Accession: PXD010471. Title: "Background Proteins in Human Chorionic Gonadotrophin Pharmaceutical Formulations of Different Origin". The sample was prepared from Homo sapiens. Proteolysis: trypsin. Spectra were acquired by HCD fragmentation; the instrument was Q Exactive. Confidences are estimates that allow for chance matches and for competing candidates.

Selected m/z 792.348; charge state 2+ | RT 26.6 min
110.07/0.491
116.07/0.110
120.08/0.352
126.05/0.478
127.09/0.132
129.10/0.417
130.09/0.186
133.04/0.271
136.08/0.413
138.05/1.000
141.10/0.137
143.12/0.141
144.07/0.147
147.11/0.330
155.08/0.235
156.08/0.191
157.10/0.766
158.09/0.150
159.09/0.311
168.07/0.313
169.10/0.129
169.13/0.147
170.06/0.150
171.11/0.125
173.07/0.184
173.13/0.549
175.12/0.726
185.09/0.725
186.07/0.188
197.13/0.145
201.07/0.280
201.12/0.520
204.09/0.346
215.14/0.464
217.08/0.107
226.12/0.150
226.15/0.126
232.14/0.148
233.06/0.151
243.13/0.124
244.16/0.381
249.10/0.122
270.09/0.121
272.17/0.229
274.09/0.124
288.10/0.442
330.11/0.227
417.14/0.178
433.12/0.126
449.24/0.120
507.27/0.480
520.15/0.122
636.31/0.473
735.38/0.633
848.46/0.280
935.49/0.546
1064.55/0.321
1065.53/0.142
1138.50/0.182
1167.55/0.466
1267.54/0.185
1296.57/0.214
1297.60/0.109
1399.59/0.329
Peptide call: SPCECESLVEFQGR
Est. probability: 99%
PTMs: none
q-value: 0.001
Protein: Matrilin-4 (MATN4, O95460)
Measured neutral mass: 1582.681 Da
Marked peaks:
110.07/0.491 <?>
116.07/0.110 <?>
120.08/0.352 <immonium F>
126.05/0.478 <?>
127.09/0.132 <?>
129.10/0.417 <?>
130.09/0.186 <?>
133.04/0.271 <?>
136.08/0.413 <?>
138.05/1.000 <?>
141.10/0.137 <?>
143.12/0.141 <?>
144.07/0.147 <?>
147.11/0.330 <?>
155.08/0.235 <?>
156.08/0.191 <?>
157.10/0.766 <a2+>
158.09/0.150 <y1-NH3+>
159.09/0.311 <?>
168.07/0.313 <?>
169.10/0.129 <?>
169.13/0.147 <?>
170.06/0.150 <?>
171.11/0.125 <?>
173.07/0.184 <internal-PC-CO>
173.13/0.549 <internal-SL-CO>
175.12/0.726 <y1+>
185.09/0.725 <b2+>
186.07/0.188 <?>
197.13/0.145 <?>
201.07/0.280 <internal-PC>
201.12/0.520 <internal-SL>
204.09/0.346 <?>
215.14/0.464 <?>
217.08/0.107 <internal-ES>
226.12/0.150 <?>
226.15/0.126 <?>
232.14/0.148 <y2+>
233.06/0.151 <internal-CE>
243.13/0.124 <?>
244.16/0.381 <?>
249.10/0.122 <?>
270.09/0.121 <b3-H2O+>
272.17/0.229 <?>
274.09/0.124 <?>
288.10/0.442 <b3+>
330.11/0.227 <internal-PCE>
417.14/0.178 <b4+>
433.12/0.126 <internal-PCEC>
449.24/0.120 <?>
507.27/0.480 <y4+>
520.15/0.122 <b5+>
636.31/0.473 <y5+>
735.38/0.633 <y6+>
848.46/0.280 <y7+>
935.49/0.546 <y8+>
1064.55/0.321 <y9+>
1065.53/0.142 <?>
1138.50/0.182 <?>
1167.55/0.466 <y10+>
1267.54/0.185 <?>
1296.57/0.214 <y11+>
1297.60/0.109 <?>
1399.59/0.329 <y12+>